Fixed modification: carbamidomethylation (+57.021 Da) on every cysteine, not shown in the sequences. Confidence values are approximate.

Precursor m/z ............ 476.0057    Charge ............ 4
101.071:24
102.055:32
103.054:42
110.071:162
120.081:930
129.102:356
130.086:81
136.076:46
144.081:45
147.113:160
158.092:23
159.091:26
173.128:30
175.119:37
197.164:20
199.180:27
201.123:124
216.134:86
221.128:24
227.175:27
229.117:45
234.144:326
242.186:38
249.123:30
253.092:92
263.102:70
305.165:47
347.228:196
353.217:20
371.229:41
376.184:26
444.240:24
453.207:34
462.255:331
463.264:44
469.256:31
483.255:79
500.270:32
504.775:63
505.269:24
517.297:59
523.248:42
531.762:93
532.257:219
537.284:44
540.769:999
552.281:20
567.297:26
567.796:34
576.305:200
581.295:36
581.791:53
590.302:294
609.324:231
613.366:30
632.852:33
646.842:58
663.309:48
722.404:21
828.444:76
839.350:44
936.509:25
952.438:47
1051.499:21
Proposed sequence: KLEEQSLHDVLFDLSK (prob. 99%)
Calculated mass: 1899.9942 Da
Precursor error: -0.3 ppm
Bonds covered: 12 of 15
Neutral mass: 1899.994 Da
Fragment ions:
immonium Q: 101.071
immonium E: 102.055
immonium H: 110.071
immonium F: 120.081
y1-H2O: 129.102
y1-NH3: 130.086
y1: 147.113
internal SL-CO: 173.128
internal SL: 201.123
y2-H2O: 216.134
internal DL: 229.117
y2: 234.144
b2: 242.186
internal HD: 253.092
internal FD: 263.102
y5(2+): 305.165
y3: 347.228
b3-H2O: 353.217
b3: 371.229
internal LFD: 376.184
y4-H2O: 444.240
internal SLHD: 453.207
y4: 462.255
b8(2+): 483.255
b4: 500.270
b9-H2O(2+): 531.762
b9-NH3(2+): 532.257
y9(2+): 537.284
b9(2+): 540.769
b10-H2O(2+): 581.295
b10-NH3(2+): 581.791
b10(2+): 590.302
y5: 609.324
b11(2+): 646.842
y6: 722.404
b7: 828.444
y8: 936.509

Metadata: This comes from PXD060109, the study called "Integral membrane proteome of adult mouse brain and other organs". Organism of origin: Mus musculus. Recorded for this sample: genotype: wild type; material: lung; extract: integral membrane fraction (carbonate-extracted); time: adult. Cleaved with trypsin.